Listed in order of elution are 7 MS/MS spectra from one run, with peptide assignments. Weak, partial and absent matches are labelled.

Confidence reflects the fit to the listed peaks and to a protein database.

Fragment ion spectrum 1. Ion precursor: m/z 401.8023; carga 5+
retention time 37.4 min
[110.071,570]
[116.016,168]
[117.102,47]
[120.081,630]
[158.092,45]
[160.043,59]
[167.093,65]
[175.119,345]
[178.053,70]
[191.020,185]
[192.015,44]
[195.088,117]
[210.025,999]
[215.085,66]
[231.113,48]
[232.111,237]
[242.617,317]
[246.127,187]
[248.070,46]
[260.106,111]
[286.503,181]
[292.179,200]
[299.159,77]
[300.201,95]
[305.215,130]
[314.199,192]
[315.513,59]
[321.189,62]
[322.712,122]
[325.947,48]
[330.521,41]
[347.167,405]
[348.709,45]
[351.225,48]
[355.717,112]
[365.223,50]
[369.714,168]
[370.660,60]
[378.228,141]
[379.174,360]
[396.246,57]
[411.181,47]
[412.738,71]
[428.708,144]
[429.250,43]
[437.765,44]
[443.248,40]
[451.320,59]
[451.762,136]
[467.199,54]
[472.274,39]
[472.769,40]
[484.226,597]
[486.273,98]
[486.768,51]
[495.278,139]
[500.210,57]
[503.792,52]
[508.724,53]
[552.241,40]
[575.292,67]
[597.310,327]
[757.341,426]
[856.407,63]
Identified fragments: 175.119 (y1 +R) | 347.167 (y3 +GD) | 484.226 (y4 +H) | 242.617 (y4^2) | 597.310 (y5 +L) | 299.159 (y5^2) | 757.341 (y6 +C[Carbamidomethyl]) | 379.174 (y6^2) | 856.407 (y7 +V) | 428.708 (y7^2) | 508.724 (y8^2 +C[Carbamidomethyl]) | 552.241 (y9^2 +S) | 314.199 (b3^2 +K[TMTpro]GH) | 378.228 (b4^2 +Q) | 451.762 (b5^2 +F) | 495.278 (b6^2 +S) | 330.521 (b6^3) | 575.292 (b7^2 +C[Carbamidomethyl]) | 158.092 (y1-17) | 467.199 (y4-17) | 370.660 (y6-17^2) | 500.210 (y8-17^2) | 369.714 (b4-17^2) | 443.248 (b5-17^2) | 486.273 (b6-18^2) | 486.768 (b6-17^2) | 167.093 (int(GH-28)) | 195.088 (int(GH)) | 232.111 (int(C[Carbamidomethyl]V-28)) | 248.070 (int(SC[Carbamidomethyl])) | 260.106 (int(C[Carbamidomethyl]V)) | 411.181 (int(C[Carbamidomethyl]LH)) | 110.071 (H immonium) | 120.081 (F immonium) | 305.215 (intact tag)
First choice: K[TMTpro]GHQFSC[Carbamidomethyl]VC[Carbamidomethyl]LHGDR (90%); else [TMTpro]-KGHQFSC[Carbamidomethyl]VC[Carbamidomethyl]LHGDR (10%)
Localization is not certain.
Share of listed intensity explained: 66%; Bonds covered: 10 of 13; Precursor neutral mass: 2003.975 Da

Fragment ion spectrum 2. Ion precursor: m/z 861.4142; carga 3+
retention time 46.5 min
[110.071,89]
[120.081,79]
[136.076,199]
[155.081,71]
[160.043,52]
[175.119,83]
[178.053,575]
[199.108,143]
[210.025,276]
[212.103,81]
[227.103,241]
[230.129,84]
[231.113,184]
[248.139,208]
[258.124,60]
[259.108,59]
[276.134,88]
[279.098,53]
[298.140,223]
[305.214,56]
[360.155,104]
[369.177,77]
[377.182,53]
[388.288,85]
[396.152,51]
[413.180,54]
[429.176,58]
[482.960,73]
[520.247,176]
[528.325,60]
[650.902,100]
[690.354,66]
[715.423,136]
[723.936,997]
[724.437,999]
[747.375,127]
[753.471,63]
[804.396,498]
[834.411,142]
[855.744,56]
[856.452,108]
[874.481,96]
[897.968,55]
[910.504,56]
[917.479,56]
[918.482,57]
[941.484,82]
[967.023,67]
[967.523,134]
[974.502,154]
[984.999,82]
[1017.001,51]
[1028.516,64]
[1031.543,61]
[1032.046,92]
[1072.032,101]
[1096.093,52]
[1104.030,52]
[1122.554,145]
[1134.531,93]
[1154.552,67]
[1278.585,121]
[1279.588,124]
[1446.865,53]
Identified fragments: 175.119 (y1 +R) | 520.247 (y6) | 690.354 (y8 +GI) | 747.375 (y9 +G) | 804.396 (y10 +G) | 917.479 (y11 +I) | 974.502 (y12 +G) | 1134.531 (y13 +C[Carbamidomethyl]) | 1278.585 (y15 +GS) | 276.134 (b2 +QF) | 377.182 (b3 +T) | 258.124 (b2-18) | 259.108 (b2-17) | 360.155 (b3-17) | 248.139 (a2) | 855.744 (precursor-17^3) | 120.081 (F immonium) | 305.214 (intact tag) | 918.482 (y11 13C) | 1279.588 (y15 13C)
First choice: QFTSSSSM[Oxidation]K[TMTpro]GSC[Carbamidomethyl]GIGGGIGGGSSR (90%)
Share of listed intensity explained: 26%; Bonds covered: 11 of 23; Precursor neutral mass: 2581.221 Da

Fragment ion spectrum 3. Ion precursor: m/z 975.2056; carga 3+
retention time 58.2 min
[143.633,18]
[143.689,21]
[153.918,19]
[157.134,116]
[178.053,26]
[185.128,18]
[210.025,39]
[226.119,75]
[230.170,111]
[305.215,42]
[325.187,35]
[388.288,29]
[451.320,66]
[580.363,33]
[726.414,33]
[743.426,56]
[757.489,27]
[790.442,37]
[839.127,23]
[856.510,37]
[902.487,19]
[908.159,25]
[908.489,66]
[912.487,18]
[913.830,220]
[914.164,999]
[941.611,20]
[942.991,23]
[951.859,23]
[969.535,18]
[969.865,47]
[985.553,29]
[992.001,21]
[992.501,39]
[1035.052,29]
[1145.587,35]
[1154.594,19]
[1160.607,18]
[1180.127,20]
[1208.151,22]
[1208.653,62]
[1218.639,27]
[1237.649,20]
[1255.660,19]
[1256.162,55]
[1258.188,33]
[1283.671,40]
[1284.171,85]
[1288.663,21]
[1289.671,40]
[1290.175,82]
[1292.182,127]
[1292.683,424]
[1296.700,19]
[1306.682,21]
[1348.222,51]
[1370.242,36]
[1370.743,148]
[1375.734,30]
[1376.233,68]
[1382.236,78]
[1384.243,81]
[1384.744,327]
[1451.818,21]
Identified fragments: 451.320 (y1 +K[TMTpro]) | 580.363 (y2 +E) | 743.426 (y3 +Y) | 856.510 (y4 +I) | 985.553 (y5 +E) | 1451.818 (y9) | 726.414 (y9^2) | 790.442 (y10^2 +Q) | 992.001 (y13^2 +C[Carbamidomethyl]NE) | 1208.151 (y14^2 +K[TMTpro]) | 1370.242 (y17^2 +PQV) | 913.830 (y17^3) | 185.128 (b2 +AI) | 941.611 (b6) | 157.134 (a2) | 969.535 (precursor-17^3) | 305.215 (intact tag) | 969.865 (precursor-17^3 13C) | 992.501 (y13^2 13C) | 1208.653 (y14^2 13C)
First choice: AIPQVK[TMTpro]C[Carbamidomethyl]NEQPNRVEIYEK[TMTpro] (90%)
Share of listed intensity explained: 22%; Bonds covered: 10 of 18; Precursor neutral mass: 2922.595 Da

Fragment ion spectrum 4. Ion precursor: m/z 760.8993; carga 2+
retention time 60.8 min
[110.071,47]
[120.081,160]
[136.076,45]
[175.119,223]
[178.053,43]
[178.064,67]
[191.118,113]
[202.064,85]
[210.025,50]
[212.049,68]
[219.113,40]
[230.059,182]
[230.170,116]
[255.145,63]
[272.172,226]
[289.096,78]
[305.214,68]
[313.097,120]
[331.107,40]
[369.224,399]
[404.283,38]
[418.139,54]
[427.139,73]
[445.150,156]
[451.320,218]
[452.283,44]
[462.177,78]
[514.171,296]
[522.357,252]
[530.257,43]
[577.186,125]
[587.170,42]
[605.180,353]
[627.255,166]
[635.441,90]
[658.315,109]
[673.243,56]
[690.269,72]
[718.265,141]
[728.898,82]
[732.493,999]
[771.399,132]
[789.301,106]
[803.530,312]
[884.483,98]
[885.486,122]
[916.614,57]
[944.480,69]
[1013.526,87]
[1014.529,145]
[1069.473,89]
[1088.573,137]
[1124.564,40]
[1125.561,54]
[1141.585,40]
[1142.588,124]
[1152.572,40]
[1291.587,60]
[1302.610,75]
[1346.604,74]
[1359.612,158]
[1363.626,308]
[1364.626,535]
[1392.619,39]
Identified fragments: 175.119 (y1 +R) | 272.172 (y2 +P) | 369.224 (y3 +P) | 404.283 (b1 +[TMTpro]-V) | 1152.572 (b8) | 255.145 (y2-17) | 1088.573 (b8-64) | 728.898 (precursor-64^2) | 305.214 (intact tag)
First choice: [TMTpro]-VGC[Carbamidomethyl]VGM[Oxidation]LDPPR (45%)
Precursor neutral mass: 1519.784 Da

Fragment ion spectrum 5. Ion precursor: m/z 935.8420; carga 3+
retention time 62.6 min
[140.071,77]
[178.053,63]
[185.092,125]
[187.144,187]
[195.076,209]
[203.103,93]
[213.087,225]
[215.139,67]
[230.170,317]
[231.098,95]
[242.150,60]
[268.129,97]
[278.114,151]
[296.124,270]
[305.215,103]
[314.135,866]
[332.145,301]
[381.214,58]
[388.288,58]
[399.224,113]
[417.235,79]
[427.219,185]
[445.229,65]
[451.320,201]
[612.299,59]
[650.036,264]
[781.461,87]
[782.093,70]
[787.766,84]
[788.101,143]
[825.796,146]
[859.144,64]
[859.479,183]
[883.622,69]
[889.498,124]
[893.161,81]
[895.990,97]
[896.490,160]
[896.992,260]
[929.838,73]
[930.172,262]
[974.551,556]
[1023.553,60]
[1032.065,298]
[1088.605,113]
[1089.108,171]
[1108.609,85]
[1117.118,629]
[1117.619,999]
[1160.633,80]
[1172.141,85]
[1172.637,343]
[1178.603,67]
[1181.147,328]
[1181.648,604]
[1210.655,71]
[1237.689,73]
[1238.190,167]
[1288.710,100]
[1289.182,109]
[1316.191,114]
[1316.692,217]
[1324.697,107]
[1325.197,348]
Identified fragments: 451.320 (y1 +K[TMTpro]) | 883.622 (y2 +K[TMTpro]) | 781.461 (y7^2) | 889.498 (y9^2 +SE) | 974.551 (y11^2 +GL) | 1032.065 (y12^2 +D) | 1088.605 (y13^2 +L) | 1117.118 (y14^2 +G) | 1181.147 (y15^2 +Q) | 1237.689 (y16^2 +I) | 859.144 (y17^3 +T) | 231.098 (b2 +ET) | 332.145 (b3 +T) | 445.229 (b4 +I) | 1023.553 (y12-17^2) | 1108.609 (y14-17^2) | 1172.141 (y15-18^2) | 1172.637 (y15-17^2) | 213.087 (b2-18) | 314.135 (b3-18) | 427.219 (b4-18) | 612.299 (b6-18) | 203.103 (a2) | 417.235 (a4) | 929.838 (precursor-18^3) | 930.172 (precursor-17^3) | 187.144 (int(TI-28)) | 215.139 (int(TI)) | 242.150 (int(IQ)) | 399.224 (int(LDGL)) | 305.215 (intact tag) | 859.479 (y17^3 13C) | 1089.108 (y13^2 13C) | 1117.619 (y14^2 13C) | 1181.648 (y15^2 13C) | 1238.190 (y16^2 13C)
First choice: ETTIQGLDGLSERC[Carbamidomethyl]AQYK[TMTpro]K[TMTpro] (99%)
Share of listed intensity explained: 67%; Bonds covered: 11 of 18; Precursor neutral mass: 2804.504 Da

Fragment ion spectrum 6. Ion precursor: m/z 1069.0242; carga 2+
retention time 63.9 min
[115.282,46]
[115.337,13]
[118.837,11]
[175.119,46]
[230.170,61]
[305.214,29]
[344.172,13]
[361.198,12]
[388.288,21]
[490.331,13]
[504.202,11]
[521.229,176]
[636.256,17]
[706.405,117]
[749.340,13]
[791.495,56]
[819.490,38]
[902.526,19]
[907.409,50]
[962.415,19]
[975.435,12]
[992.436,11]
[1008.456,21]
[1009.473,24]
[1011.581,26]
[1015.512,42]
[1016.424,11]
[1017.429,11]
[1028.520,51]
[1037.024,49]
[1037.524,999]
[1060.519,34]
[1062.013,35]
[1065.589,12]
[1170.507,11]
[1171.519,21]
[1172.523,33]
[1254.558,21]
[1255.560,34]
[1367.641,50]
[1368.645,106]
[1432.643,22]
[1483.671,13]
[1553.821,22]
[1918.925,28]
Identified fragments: 175.119 (y1 +R) | 361.198 (y2 +W) | 521.229 (y3 +C[Carbamidomethyl]) | 636.256 (y4 +D) | 749.340 (y5 +L) | 907.409 (y7 +GT) | 1008.456 (y8 +T) | 1171.519 (y9 +Y) | 490.331 (b2 +[TMTpro]-KG) | 706.405 (b4 +TD) | 819.490 (b5 +I) | 344.172 (y2-17) | 504.202 (y3-17) | 1254.558 (y10-64) | 1367.641 (y11-64) | 902.526 (b6-64) | 1065.589 (b7-64) | 791.495 (a5) | 1037.024 (precursor-64^2) | 1060.519 (precursor-17^2) | 305.214 (intact tag)
First choice: [TMTpro]-KGTDIM[Oxidation]YTGTLDC[Carbamidomethyl]WR (70%); else K[TMTpro]GTDIM[Oxidation]YTGTLDC[Carbamidomethyl]WR (30%)
Localization is not certain.
Precursor neutral mass: 2136.034 Da

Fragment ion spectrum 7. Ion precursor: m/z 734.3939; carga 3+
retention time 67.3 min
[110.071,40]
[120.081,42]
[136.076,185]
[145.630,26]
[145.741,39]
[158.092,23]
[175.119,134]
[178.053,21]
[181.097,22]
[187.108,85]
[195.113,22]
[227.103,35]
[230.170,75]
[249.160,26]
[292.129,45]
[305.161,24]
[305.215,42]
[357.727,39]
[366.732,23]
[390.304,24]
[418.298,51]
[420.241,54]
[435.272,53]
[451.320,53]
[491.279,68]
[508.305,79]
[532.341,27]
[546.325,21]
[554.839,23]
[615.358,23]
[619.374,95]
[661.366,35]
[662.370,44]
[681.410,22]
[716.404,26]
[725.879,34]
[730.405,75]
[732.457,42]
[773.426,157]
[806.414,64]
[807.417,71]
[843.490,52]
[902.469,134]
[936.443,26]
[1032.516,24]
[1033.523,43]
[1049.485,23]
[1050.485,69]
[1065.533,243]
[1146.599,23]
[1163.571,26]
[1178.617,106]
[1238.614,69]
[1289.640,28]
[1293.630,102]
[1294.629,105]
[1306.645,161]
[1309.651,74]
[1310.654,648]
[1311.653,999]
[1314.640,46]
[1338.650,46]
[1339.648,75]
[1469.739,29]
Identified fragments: 175.119 (y1 +R) | 615.358 (y5) | 716.404 (y6 +T) | 773.426 (y7 +G) | 902.469 (y8 +E) | 1065.533 (y9 +Y) | 1178.617 (y10 +I) | 1469.739 (y12 +YQ) | 619.374 (b3 +DAK[TMTpro]) | 732.457 (b4 +I) | 366.732 (b4^2) | 158.092 (y1-17) | 1289.640 (y11-17) | 357.727 (b4-18^2) | 136.076 (Y immonium) | 305.215 (intact tag)
First choice: DAK[TMTpro]IYQIYEGTAQIQR (90%)
Share of listed intensity explained: 25%; Bonds covered: 9 of 15; Precursor neutral mass: 2200.160 Da

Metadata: Organisms in this study: Acyrthosiphon pisum and Mus musculus. Carbonate membrane enrichment, NEM blocking of free cysteines, Lys-C/trypsin digestion, TMTpro labelling, SDC acid precipitation, DTT de-palmitoylation and iodoacetamide alkylation, high-pH RP fractionation into 20 fractions; nanoLC C18, Orbitrap Exploris 480, HCD. The protein sample was treated with trypsin for digestion. MS/MS fragmentation: HCD.